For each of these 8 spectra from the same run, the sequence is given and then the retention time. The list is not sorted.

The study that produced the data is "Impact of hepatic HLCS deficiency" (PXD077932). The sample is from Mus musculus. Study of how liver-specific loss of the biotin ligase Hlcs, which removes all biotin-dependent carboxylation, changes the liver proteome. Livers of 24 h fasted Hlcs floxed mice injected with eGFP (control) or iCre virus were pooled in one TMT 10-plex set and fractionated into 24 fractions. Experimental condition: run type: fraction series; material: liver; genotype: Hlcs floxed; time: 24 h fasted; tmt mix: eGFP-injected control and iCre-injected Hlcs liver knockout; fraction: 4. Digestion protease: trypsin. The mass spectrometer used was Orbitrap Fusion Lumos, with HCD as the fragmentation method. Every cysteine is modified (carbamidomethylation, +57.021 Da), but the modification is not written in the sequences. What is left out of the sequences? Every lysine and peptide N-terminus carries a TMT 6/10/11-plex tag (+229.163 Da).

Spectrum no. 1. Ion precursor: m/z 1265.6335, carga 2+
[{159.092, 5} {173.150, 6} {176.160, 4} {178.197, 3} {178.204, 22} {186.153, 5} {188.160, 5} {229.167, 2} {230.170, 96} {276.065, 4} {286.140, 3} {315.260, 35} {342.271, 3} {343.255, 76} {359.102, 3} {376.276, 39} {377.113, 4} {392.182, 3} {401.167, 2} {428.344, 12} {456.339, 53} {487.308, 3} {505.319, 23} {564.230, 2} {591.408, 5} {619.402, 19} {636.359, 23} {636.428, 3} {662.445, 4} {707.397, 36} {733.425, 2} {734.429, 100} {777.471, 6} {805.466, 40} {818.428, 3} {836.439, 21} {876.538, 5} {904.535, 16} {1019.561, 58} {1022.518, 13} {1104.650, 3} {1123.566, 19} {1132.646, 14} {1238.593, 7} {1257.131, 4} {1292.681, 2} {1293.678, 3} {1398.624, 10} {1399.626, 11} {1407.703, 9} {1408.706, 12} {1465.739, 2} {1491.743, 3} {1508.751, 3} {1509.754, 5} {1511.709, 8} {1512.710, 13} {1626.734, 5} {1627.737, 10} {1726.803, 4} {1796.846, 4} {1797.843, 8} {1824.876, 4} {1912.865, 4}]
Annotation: 376.276: y1 +K; 505.319: y2 +E; 636.359: y3 +M; 707.397: y4 +A; 836.439: y5 +E; 1022.518: y6 +W; 1123.566: y7 +T; 1238.593: y8 +D; 1398.624: y9 +C; 1511.709: y10 +I; 1626.734: y11 +D; 1796.846: y13 +AV; 343.255: b1 +L; 456.339: b2 +I; 619.402: b3 +Y; 734.429: b4 +D; 805.466: b5 +A; 904.535: b6 +V; 1019.561: b7 +D; 1132.646: b8 +I; 1292.681: b9 +C; 1407.703: b10 +D; 1508.751: b11 +T; 487.308: y2-18; 818.428: y5-18; 315.260: a1; 428.344: a2; 591.408: a3; 777.471: a5; 876.538: a6; 1104.650: a8; 1257.131: parent-17^2; 276.065: CD internal; 286.140: DAV internal; 359.102: CDT-18 internal; 377.113: CDT internal; 392.182: IYD internal; 401.167: DAVD internal; 159.092: immonium W; 230.170: intact tag; 1293.678: b9+i; 1399.626: y9+i; 1408.706: b10+i; 1509.754: b11+i; 1512.710: y10+i
Peptide candidates:
1. LIYDAVDICDTWEAMEK, very high
Eluted at 79.8 min

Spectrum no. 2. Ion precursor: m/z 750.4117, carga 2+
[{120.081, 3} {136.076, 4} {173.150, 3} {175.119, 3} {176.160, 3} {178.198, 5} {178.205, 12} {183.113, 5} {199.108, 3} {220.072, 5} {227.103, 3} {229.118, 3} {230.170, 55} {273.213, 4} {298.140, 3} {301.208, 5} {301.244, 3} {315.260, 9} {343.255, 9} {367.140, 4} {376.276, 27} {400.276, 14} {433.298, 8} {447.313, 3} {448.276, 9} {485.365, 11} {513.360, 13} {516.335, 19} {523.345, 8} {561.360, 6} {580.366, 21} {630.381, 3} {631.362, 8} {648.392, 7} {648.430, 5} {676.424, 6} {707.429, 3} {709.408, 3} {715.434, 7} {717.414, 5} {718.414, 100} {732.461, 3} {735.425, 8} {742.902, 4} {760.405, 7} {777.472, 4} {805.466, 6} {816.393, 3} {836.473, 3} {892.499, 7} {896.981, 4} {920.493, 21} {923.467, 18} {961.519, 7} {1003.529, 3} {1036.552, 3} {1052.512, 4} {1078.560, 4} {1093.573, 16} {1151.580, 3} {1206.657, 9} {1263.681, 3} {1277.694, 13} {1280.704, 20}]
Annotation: 376.276: y1 +K; 433.298: y2 +G; 343.255: b1 +L; 400.276: b2 +G; 513.360: b3 +I; 676.424: b4 +Y; 805.466: b5 +E; 920.493: b6 +D; 516.335: y3-64; 631.362: y4-64; 760.405: y5-64; 923.467: y6-64; 1036.552: y7-64; 1093.573: y8-64; 1003.529: b7-64; 315.260: a1; 485.365: a3; 648.430: a4; 777.472: a5; 892.499: a6; 718.414: parent-64^2; 136.076: immonium Y; 230.170: intact tag
Peptide candidates:
1. LGIYEDM[Oxidation]GK, very high
Eluted at 52.8 min

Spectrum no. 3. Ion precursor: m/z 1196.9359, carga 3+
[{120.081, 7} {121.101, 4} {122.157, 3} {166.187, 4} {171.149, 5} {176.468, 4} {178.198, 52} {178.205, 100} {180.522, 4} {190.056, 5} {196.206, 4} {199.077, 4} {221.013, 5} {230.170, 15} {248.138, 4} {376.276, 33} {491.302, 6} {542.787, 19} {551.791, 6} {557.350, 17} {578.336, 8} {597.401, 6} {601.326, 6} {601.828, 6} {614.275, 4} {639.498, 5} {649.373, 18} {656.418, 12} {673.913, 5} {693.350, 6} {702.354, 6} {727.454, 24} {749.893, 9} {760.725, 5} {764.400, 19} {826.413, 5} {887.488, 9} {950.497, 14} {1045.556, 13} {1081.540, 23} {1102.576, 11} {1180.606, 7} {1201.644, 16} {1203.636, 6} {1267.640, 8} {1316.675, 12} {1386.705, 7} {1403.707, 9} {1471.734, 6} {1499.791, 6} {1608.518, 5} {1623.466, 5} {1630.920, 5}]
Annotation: 376.276: y1 +K; 491.302: y2 +D; 578.336: y3 +S; 649.373: y4 +A; 764.400: y5 +D; 950.497: y7 +SV; 1081.540: y8 +M; 1180.606: y9 +V; 1267.640: y10 +S; 1471.734: y12 +GF; 557.350: b3 +VLD; 656.418: b4 +V; 727.454: b5 +A; 887.488: b6 +C; 1045.556: b8 +GT; 1102.576: b9 +G; 1201.644: b10 +V; 1316.675: b11 +D; 1403.707: b12 +S; 120.081: immonium F; 230.170: intact tag
Peptide candidates:
1. VLDVACGTGVDSIMLVEEGFSVMSVDASDK, very high
Eluted at 83.8 min

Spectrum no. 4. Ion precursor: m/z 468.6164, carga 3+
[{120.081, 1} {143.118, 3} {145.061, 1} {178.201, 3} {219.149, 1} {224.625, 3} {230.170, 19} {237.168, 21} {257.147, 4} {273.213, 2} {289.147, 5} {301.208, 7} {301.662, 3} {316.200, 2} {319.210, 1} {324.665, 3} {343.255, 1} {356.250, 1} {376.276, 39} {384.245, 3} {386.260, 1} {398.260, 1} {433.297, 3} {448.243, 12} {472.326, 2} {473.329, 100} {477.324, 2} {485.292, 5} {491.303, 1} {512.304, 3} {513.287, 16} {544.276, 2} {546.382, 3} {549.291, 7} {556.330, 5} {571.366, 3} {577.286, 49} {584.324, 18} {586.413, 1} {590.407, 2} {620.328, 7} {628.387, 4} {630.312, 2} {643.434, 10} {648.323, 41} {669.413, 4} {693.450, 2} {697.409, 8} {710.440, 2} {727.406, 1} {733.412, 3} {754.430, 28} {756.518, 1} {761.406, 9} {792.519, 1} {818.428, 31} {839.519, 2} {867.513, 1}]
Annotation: 376.276: y1 +K; 473.329: y2 +P; 237.168: y2^2; 586.413: y3 +L; 643.434: y4 +G; 756.518: y5 +I; 301.208: b1 +A; 448.243: b2 +M[Oxidation]; 577.286: b3 +E; 648.323: b4 +A; 761.406: b5 +I; 818.428: b6 +G; 384.245: b2-64; 513.287: b3-64; 584.324: b4-64; 630.312: b4-18; 697.409: b5-64; 754.430: b6-64; 867.513: b7-64; 273.213: a1; 549.291: a3; 620.328: a4; 733.412: a5; 230.170: intact tag
Peptide candidates:
1. AM[Oxidation]EAIGLPK, very high
Eluted at 49.9 min

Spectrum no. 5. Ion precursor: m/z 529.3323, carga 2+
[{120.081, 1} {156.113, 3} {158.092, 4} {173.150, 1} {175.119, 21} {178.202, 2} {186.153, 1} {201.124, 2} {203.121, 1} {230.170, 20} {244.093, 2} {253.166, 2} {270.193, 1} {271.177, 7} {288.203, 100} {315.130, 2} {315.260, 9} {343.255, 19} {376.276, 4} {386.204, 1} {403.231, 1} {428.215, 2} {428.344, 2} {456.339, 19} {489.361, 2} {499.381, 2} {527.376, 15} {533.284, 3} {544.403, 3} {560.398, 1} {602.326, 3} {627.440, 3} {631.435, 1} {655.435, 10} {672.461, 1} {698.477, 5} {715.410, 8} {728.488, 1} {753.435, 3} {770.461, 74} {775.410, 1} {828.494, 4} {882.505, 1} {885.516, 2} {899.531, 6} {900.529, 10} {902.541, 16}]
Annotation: 175.119: y1 +R; 288.203: y2 +I; 403.231: y3 +D; 602.326: y5 +AQ; 715.410: y6 +L; 343.255: b1 +L; 456.339: b2 +L; 527.376: b3 +A; 655.435: b4 +Q; 770.461: b5 +D; 158.092: y1-17; 270.193: y2-18; 271.177: y2-17; 386.204: y3-17; 753.435: b5-17; 315.260: a1; 428.344: a2; 499.381: a3; 627.440: a4; 244.093: QD internal; 315.130: AQD internal; 428.215: LAQD internal; 230.170: intact tag
Peptide candidates:
1. LLAQDIR, very high
Eluted at 48.8 min

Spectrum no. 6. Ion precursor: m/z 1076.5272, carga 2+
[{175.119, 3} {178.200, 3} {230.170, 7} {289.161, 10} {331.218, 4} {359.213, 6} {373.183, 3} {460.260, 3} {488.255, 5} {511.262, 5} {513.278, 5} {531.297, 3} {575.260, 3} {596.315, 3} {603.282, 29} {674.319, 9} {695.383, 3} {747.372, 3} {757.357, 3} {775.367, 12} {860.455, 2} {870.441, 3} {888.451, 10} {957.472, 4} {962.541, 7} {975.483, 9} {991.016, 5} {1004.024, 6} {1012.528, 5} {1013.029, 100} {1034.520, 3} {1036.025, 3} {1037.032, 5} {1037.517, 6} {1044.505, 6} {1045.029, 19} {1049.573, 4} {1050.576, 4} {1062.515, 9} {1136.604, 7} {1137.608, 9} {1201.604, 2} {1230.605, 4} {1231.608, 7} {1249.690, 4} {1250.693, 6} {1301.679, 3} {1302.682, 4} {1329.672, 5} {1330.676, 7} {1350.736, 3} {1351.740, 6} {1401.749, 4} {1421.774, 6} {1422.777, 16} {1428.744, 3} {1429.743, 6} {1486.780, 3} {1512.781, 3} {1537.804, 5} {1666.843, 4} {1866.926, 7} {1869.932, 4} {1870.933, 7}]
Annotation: 175.119: y1 +R; 359.213: b1 +E; 488.255: b2 +E; 603.282: b3 +D; 674.319: b4 +A; 775.367: b5 +T; 888.451: b6 +L; 975.483: b7 +S; 1062.515: b8 +S; 1230.605: b10 +PA; 1329.672: b11 +V; 1428.744: b12 +V; 513.278: y5-64; 757.357: b5-18; 870.441: b6-18; 957.472: b7-18; 1044.505: b8-18; 331.218: a1; 460.260: a2; 747.372: a5; 860.455: a6; 1034.520: a8; 1301.679: a11; 230.170: intact tag; 1302.682: a11+i; 1330.676: b11+i
Peptide candidates:
1. EEDATLSSPAVVM[Oxidation]PTM[Oxidation]GR, very high
Eluted at 45.6 min

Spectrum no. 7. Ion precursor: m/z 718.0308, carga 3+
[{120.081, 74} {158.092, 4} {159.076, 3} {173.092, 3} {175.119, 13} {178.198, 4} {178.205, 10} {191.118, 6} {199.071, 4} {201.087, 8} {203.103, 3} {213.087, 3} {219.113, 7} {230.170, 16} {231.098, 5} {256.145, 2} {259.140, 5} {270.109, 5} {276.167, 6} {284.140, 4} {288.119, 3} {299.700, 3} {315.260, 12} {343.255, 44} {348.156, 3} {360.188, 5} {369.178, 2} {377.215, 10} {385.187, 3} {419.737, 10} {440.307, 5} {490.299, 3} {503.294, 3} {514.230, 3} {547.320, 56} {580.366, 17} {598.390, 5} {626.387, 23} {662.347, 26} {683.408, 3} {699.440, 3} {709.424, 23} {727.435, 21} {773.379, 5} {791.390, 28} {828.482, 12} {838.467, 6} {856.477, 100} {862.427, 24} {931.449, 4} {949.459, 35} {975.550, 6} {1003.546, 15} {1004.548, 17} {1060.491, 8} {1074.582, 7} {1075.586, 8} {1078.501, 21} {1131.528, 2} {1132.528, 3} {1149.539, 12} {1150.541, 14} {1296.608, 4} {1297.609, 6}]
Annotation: 175.119: y1 +R; 276.167: y2 +T; 377.215: y3 +T; 490.299: y4 +L; 547.320: y5 +G; 662.347: y6 +D; 791.390: y7 +E; 862.427: y8 +A; 949.459: y9 +S; 1078.501: y10 +E; 1149.539: y11 +A; 1296.608: y12 +F; 343.255: b1 +L; 440.307: b2 +P; 626.387: b3 +W; 727.435: b4 +T; 856.477: b5 +E; 1003.546: b6 +F; 1074.582: b7 +A; 158.092: y1-17; 259.140: y2-17; 360.188: y3-17; 773.379: y7-18; 931.449: y9-18; 1060.491: y10-18; 1131.528: y11-18; 709.424: b4-18; 838.467: b5-18; 315.260: a1; 598.390: a3; 699.440: a4; 828.482: a5; 975.550: a6; 159.076: SA internal; 173.092: AE-28 internal; 191.118: FA-28 internal; 201.087: AE internal; 203.103: TT internal; 213.087: TE-18 internal; 219.113: FA internal; 231.098: TE internal; 256.145: PW-28 internal; 270.109: AES-18 internal; 284.140: PW internal; 288.119: AES internal; 348.156: EFA internal; 385.187: PWT internal; 514.230: PWTE internal; 120.081: immonium F; 230.170: intact tag; 1004.548: b6+i; 1075.586: b7+i; 1132.528: y11-18+i; 1150.541: y11+i
Peptide candidates:
1. LPWTEFAESAEDGLTTR, very high
Eluted at 73.3 min

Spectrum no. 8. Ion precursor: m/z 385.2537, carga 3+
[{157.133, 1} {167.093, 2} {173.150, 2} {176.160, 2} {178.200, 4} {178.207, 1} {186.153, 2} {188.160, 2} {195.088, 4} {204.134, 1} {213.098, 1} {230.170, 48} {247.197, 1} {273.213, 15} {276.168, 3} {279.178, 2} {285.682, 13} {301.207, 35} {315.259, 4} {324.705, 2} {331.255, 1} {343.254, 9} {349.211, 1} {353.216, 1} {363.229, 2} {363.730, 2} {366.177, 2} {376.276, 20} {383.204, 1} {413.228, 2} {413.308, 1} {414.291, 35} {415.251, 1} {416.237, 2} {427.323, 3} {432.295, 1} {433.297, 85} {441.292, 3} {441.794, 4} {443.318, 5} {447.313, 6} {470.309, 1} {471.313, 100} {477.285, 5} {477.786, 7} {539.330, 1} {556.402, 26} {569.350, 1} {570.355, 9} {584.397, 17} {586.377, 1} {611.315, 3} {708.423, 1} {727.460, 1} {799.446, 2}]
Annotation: 376.276: y1 +K; 433.297: y2 +G; 570.355: y3 +H; 285.682: y3^2; 301.207: b1 +A; 414.291: b2 +L; 471.313: b3 +G; 584.397: b4 +L; 273.213: a1; 443.318: a3; 556.402: a4; 167.093: HG-28 internal; 195.088: HG internal; 230.170: intact tag
Peptide candidates:
1. ALGLHGK, very high
Eluted at 33.5 min